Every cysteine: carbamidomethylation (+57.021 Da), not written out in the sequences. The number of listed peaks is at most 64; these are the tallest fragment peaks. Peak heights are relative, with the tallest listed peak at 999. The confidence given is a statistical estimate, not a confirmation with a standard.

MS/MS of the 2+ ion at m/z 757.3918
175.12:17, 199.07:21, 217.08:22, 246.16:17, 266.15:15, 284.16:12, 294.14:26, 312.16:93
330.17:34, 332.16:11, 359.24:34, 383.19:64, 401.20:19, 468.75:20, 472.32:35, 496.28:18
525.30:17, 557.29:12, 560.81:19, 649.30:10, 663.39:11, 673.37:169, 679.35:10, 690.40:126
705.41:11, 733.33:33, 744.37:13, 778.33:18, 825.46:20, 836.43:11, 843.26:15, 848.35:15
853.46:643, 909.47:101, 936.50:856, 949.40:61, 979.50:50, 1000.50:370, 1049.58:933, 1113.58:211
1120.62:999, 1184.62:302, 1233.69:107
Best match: ESIALM[Oxidation]YW[Dioxidation]LLAR
Confidence: 90%
Modifications: oxidation on M6 and dioxidation on W8 | Elemental formula: C69H108N16O20S | Calculated mass: 1512.7647 Da | Error: +2.9 ppm | Intensity explained: 92% | Cleavages seen: 10 of 11 | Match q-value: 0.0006 | Order not fixed by the main ion series: E1-S2
Matched peaks: 175.12 (y(1)); 199.07 (b(2)-H2O); 217.08 (b(2)); 246.16 (y(2)); 312.16 (b(3)-H2O); 330.17 (b(3)); 332.16 (int. ALM[Oxidation]); 359.24 (y(3)); 383.19 (b(4)-H2O); 401.20 (b(4)); 472.32 (y(4)); 496.28 (b(5)-H2O); 525.30 (y(8)-CH4SO++); 557.29 (y(8)++); 673.37 (y(5)-NH3); 690.40 (y(5)); 836.43 (y(6)-NH3); 853.46 (y(6)); 936.50 (y(7)-CH4SO); 1000.50 (y(7)); 1049.58 (y(8)-CH4SO); 1113.58 (y(8)); 1120.62 (y(9)-CH4SO); 1184.62 (y(9)); 1233.69 (y(10)-CH4SO)

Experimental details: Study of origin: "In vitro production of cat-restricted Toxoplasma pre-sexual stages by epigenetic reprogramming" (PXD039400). Organisms in this study: Homo sapiens and Toxoplasma gondii RH. Conditions of this sample: strain: RH AP2XII-1 mAID / AP2XI-2 mAID; material: infected human foreskin fibroblast cells; genotype: AP2XII-1 and AP2XI-2 conditional double knockdown (auxin-inducible degron); treatment: indole-3-acetic acid (AP2 depletion); time: 48 h; medium: DMEM with 10% fetal bovine serum. Proteolysis was carried out with trypsin. Spectrometer: Q Exactive HF.